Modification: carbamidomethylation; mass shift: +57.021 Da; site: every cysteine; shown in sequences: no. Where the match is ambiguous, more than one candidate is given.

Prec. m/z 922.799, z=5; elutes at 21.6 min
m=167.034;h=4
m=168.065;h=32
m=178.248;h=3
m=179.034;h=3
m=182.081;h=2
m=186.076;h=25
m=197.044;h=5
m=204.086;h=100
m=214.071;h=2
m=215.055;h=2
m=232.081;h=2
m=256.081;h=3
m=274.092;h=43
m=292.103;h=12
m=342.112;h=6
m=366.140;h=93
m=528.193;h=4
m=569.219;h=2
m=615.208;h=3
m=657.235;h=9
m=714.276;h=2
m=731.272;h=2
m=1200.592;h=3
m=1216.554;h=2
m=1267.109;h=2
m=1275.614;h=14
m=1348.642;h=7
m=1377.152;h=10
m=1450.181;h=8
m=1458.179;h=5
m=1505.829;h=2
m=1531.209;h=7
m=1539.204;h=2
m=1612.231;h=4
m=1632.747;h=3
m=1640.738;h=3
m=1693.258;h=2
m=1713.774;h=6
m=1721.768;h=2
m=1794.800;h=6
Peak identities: none
Rank 1: no reliable match
Neutral mass: 4608.959 Da

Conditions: Organism of origin: Homo sapiens. Sample conditions: material: blood plasma IgG; clinical group: healthy control. Enzymatic digestion was performed using trypsin. Recorded with HCD fragmentation (instrument: Orbitrap Fusion Lumos).